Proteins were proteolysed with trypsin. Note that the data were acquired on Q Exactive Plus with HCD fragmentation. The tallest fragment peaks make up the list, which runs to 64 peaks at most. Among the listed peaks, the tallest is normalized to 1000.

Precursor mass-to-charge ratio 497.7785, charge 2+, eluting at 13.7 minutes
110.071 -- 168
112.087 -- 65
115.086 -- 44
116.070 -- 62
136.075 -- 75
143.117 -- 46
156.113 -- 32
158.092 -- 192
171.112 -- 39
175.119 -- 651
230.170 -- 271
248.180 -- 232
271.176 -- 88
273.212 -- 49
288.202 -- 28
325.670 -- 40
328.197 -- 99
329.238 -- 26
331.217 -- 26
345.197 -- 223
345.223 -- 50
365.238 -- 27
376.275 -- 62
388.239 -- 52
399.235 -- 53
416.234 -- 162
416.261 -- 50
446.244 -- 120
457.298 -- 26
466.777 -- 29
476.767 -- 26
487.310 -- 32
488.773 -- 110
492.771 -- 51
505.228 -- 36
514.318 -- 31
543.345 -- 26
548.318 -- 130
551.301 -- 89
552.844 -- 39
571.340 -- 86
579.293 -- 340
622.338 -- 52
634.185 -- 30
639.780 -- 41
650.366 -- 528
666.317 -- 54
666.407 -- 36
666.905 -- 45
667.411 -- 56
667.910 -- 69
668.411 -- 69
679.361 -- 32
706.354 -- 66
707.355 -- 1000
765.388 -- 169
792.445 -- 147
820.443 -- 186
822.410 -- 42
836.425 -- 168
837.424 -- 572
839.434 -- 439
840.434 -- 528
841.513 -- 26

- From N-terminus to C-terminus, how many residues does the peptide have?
  Peptide length = 7 residues.

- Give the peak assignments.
  y1 +R 175.12
y2 +L 288.20
y3 +G 345.22
y4 +A 416.26
y6 +AY 650.37
b1 +[TMT6plex]-D 345.20
b2 +A 416.23
b3 +Y 579.29
b5 +AG 707.36
b6 +L 820.44
y1-NH3 158.09
y2-NH3 271.18
y3-NH3 328.20
y4-NH3 399.24
a2 388.24
a3 551.30
a5 679.36
a6 792.45
p-H2O^2 488.77
internal GL-CO 143.12
internal GL 171.11
immonium R-NH3 112.09
immonium Y 136.08
cleaved tag 230.17

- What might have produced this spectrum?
  [TMT6plex]-DAYAGLR [0.99]

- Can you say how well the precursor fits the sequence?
  Theoretical m/z 497.7796; mass error -2.2 ppm.

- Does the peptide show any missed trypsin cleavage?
  No missed cleavages.

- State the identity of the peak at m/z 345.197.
  m/z 345.197 is b1: the first residue (D), charge 1+.

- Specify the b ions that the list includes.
  b1, b2, b3, b5 and b6.